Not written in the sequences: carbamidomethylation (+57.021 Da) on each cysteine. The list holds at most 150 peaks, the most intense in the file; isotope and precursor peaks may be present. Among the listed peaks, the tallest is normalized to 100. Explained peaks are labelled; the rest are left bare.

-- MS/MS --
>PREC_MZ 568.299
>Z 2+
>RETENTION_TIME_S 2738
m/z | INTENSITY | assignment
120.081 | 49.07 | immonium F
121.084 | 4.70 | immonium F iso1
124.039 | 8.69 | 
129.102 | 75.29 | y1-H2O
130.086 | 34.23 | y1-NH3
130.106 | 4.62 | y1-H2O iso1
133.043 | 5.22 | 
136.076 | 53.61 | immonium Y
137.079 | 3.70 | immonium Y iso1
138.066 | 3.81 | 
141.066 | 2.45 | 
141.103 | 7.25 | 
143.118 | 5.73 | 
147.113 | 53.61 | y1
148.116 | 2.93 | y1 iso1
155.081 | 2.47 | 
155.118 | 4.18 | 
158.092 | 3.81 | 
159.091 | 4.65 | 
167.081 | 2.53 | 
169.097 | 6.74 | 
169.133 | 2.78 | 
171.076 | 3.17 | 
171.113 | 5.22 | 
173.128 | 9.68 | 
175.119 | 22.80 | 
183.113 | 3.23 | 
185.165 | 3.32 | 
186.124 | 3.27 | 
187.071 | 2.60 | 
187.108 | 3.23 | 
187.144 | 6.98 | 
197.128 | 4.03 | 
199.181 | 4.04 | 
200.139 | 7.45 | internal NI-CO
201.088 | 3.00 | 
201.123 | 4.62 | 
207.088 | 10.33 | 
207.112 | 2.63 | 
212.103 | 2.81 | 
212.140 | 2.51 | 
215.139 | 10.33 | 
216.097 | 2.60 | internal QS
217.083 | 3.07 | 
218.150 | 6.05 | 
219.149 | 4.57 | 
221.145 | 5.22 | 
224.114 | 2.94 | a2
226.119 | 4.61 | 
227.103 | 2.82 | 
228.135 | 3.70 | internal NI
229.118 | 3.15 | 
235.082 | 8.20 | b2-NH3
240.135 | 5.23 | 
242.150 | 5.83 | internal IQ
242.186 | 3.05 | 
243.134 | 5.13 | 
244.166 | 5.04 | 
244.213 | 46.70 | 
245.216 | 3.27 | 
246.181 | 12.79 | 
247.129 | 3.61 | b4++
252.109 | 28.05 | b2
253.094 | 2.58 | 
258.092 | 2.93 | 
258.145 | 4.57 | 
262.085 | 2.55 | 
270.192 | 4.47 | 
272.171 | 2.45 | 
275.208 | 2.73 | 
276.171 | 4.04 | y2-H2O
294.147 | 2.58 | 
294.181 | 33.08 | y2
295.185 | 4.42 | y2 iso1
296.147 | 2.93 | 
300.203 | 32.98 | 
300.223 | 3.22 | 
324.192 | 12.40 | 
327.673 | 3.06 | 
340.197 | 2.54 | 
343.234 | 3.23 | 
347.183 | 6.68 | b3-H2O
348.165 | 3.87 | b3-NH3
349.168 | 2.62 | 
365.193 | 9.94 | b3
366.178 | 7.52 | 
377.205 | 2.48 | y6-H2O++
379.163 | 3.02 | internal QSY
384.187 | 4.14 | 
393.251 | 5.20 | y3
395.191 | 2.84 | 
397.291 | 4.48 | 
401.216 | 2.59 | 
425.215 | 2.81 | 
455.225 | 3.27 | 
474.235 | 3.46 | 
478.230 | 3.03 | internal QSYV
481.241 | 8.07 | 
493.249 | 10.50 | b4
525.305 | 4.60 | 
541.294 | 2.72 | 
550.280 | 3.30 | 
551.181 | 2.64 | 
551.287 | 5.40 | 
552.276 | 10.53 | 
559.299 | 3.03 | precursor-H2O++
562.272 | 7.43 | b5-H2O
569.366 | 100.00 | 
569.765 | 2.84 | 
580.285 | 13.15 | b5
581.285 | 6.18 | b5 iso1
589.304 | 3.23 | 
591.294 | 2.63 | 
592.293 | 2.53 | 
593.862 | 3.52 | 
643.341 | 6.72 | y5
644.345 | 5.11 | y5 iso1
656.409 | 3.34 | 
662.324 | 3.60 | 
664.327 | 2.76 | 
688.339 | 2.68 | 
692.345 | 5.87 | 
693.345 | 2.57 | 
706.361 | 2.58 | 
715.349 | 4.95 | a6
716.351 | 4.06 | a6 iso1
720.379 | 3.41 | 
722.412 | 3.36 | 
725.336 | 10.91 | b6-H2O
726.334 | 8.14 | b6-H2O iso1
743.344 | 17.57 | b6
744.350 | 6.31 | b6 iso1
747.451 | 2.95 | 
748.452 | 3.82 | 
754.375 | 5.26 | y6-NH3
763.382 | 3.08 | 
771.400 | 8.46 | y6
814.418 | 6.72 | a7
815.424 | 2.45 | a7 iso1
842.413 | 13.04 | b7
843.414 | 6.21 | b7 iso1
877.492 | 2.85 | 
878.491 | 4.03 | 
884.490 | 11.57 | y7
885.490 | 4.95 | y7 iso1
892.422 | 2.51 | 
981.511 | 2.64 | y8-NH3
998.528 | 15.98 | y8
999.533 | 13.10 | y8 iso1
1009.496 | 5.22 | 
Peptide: HNIQSYVFK
ID confidence: 0.99
Other candidates: nothing close
Mods: none | Elemental formula: C53H78N14O14 | Theoretical neutral mass: 1134.5822 Da | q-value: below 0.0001 | Protein match: Isopentenyl phosphate kinase (EHI_178490, C4LUR5) | Residues: 230-238 | Taxon: Entamoeba histolytica | Residues whose order the peaks leave open: none

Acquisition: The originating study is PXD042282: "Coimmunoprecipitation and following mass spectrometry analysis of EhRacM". Sample source (organism): Entamoeba histolytica HM-1:IMSS. Experimental condition: strain: HM-1:IMSS; material: trophozoites; genotype: HA-EhRacM overexpression; treatment: DSP crosslinking; medium: BIS medium; extract: anti-HA co-immunoprecipitation eluate. Proteins were cut into peptides with trypsin. Mass spectrometer: Orbitrap Fusion Lumos.